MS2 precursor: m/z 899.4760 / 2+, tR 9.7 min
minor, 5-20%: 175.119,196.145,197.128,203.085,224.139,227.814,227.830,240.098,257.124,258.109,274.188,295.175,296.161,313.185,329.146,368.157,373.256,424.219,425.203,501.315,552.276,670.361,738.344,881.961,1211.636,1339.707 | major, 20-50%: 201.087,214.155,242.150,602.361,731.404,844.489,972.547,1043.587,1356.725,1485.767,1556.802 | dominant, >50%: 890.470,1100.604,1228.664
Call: QLAEQQGAQIETQVVR (99%)
Calculated mass: 1796.9381 Da | Bonds covered: 14 of 15 | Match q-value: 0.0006 | Neutral mass: 1796.937 Da | Order taken from the database: Q1-L2
Labelled peaks: y1 +R (175.12) | y2 +V (274.19) | y3 +V (373.26) | y4 +Q (501.32) | y5 +T (602.36) | y6 +E (731.40) | y7 +I (844.49) | y8 +Q (972.55) | y9 +A (1043.59) | y10 +G (1100.60) | y11 +Q (1228.66) | y12 +Q (1356.73) | y13 +E (1485.77) | y14 +A (1556.80) | b2 +QL (242.15) | b3 +A (313.19) | y11-NH3 (1211.64) | y12-NH3 (1339.71) | b2-H2O (224.14) | b3-H2O (295.18) | b3-NH3 (296.16) | b4-H2O (424.22) | b4-NH3 (425.20) | b5-H2O (552.28) | b7-NH3 (738.34) | a2 (214.16) | prec-H2O(2+) (890.47) | int AE (201.09) | int EQ-H2O (240.10) | int QQ (257.12) | int EQ (258.11) | int AEQ (329.15)

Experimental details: Proteins were proteolysed with trypsin. The peptides were measured on Orbitrap Exploris 240.